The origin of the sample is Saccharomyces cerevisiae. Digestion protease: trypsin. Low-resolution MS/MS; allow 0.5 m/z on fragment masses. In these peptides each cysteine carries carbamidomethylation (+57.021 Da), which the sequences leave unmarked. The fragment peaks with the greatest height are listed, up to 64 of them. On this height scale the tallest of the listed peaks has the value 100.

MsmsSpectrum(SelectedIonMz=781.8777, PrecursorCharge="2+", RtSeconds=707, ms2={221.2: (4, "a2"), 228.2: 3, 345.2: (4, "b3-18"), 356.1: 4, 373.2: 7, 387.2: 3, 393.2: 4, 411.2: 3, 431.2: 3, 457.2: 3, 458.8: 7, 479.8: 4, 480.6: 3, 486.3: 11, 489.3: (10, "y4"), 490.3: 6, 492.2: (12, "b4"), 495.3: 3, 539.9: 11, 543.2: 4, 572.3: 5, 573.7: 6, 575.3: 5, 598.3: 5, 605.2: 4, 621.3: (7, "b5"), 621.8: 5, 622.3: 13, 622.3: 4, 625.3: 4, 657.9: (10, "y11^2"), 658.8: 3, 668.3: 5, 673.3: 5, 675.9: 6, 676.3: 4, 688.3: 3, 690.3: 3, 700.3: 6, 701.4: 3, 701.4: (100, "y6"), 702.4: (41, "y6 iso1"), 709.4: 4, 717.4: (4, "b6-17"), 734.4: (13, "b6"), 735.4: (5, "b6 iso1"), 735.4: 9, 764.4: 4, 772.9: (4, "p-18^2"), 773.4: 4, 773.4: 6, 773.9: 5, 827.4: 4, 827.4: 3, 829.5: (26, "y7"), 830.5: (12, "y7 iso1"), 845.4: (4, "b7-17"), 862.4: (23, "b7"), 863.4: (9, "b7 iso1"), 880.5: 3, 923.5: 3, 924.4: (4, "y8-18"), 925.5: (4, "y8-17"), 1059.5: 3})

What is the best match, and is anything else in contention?
FTNEELQPDSVQR
Assignment confidence: 0.99

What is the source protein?
Metal resistance protein YCF1 (YCF1, P39109), residues 602 to 614.

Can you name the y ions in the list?
y4, y6, y7 and y11.

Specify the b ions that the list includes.
b4, b5, b6 and b7.

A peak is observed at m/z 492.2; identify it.
The annotation at m/z 492.2 is b4, which stands for the first 4 residues (FTNE), charge 1+.